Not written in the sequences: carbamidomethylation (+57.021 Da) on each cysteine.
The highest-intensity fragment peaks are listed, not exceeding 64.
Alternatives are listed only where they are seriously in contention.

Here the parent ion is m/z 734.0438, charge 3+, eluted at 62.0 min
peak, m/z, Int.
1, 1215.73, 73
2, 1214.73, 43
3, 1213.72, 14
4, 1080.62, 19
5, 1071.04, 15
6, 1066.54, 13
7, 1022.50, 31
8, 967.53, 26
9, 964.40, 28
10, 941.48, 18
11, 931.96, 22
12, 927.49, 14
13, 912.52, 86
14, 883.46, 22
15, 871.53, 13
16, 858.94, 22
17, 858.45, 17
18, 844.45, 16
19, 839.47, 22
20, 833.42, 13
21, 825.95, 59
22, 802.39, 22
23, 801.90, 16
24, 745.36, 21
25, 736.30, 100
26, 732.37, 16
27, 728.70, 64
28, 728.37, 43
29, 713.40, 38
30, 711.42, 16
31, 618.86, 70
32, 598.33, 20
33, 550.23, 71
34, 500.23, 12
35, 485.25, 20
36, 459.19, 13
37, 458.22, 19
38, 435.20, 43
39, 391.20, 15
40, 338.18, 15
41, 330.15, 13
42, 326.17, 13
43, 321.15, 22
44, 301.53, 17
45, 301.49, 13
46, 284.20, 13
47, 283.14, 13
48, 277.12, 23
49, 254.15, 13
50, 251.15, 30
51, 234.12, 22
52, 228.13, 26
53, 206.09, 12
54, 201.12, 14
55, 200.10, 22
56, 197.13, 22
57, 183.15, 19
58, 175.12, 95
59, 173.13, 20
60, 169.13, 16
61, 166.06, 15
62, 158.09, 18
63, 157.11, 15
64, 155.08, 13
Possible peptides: {"RYDDADLDRLQQILFYR": 0.99}
Theoretical neutral mass: 2199.1073 Da; Intensity explained: 52%; Bond coverage: 13 of 16; Precursor neutral mass: 2199.110 Da
Assignments:
| m/z | ion |
|---|---|
| 736.30 | b6 |
| 175.12 | y1 |
| 550.23 | b4 |
| 618.86 | y9^2 |
| 728.70 | precursor-NH3^3 13C |
| 825.95 | y13^2 |
| 728.37 | precursor-NH3^3 |
| 435.20 | b3 |
| 1022.50 | y16^2 |
| 964.40 | b8 |
| 967.53 | y7 |
| 321.15 | y2-NH3 |
| 839.47 | y6 |
| 883.46 | y14^2 |
| 931.96 | b15^2 |
| 745.36 | b12^2 |
| 485.25 | y3 |
| 598.33 | y4 |
| 1080.62 | y8 |
| 158.09 | y1-NH3 |
| 858.45 | b14^2 |
| 801.90 | b13^2 |
| 711.42 | y5 |
| 157.11 | y1-H2O |
| 338.18 | y2 |

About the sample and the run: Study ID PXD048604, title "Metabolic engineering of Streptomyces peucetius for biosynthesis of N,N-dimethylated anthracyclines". Biological source: Streptomyces peucetius subsp. caesius. The sample was digested using trypsin. Mass spectrometer Q Exactive HF, fragmentation HCD.